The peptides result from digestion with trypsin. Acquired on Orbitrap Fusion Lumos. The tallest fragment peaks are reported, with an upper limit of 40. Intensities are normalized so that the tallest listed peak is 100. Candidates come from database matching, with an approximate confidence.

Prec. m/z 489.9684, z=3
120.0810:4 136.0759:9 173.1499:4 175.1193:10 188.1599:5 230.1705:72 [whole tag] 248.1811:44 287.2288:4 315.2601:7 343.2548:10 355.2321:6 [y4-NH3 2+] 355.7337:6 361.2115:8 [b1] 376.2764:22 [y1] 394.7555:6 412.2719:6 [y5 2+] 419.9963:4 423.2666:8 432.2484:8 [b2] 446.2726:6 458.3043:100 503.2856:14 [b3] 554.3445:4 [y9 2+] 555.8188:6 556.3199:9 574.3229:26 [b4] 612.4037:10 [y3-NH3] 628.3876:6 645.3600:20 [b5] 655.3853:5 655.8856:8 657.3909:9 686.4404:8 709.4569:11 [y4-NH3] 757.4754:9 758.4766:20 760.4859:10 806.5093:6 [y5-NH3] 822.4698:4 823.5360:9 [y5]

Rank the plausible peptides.
  [TMT6plex]-MAAAAPPPRK[TMT6plex] | very strong

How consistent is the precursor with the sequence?
Expected m/z 489.9672; deviation +2.5 ppm.